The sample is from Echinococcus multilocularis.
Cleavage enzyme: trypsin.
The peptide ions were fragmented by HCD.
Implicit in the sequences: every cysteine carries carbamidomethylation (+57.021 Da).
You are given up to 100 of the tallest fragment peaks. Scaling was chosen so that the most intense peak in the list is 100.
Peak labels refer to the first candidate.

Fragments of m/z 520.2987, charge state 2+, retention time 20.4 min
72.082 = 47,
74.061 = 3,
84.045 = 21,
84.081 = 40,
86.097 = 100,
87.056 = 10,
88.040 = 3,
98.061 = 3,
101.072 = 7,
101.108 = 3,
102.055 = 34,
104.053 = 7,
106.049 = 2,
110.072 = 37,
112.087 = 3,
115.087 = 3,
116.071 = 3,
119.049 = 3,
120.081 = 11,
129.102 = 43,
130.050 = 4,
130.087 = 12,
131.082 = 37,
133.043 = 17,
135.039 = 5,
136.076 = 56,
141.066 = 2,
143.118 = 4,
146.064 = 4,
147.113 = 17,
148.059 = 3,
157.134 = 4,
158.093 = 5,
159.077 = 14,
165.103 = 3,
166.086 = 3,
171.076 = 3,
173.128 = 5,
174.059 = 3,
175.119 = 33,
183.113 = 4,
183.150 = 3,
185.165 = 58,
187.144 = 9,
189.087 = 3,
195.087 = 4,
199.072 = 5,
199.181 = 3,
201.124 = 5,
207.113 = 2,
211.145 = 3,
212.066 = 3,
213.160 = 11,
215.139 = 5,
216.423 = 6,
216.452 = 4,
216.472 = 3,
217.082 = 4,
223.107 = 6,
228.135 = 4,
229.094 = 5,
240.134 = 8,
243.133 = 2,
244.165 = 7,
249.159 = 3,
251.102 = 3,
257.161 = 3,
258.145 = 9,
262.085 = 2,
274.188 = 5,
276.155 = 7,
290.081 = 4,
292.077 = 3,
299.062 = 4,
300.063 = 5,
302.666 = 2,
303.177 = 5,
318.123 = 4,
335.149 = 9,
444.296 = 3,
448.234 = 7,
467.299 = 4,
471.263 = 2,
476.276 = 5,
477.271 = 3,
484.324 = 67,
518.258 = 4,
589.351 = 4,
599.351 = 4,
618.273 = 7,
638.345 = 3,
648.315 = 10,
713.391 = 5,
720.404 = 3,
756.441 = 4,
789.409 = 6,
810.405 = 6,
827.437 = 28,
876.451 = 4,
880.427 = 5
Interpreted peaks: 72.082 -> immonium V, 86.097 -> immonium L/I, 87.056 -> immonium N, 88.040 -> immonium D, 112.087 -> immonium R-NH3, 158.093 -> y1-NH3, 175.119 -> y1, 185.165 -> a2, 213.160 -> b2, 257.161 -> y2-NH3, 274.188 -> y2, 467.299 -> y4-NH3, 484.324 -> y4, 599.351 -> y5, 713.391 -> y6, 810.405 -> y7-NH3, 827.437 -> y7
Top candidate: VINNDPIVR
Chance of being right: 0.99
Chemical formula: C45H78N14O14; Theoretical neutral mass: 1038.5822 Da; Mass error: +0.6 ppm; Explained intensity: 38%; Backbone bonds with an ion: 6 of 8; Precursor neutral mass: 1038.583 Da; Residues the ladder does not order: V1-I2, P6-I7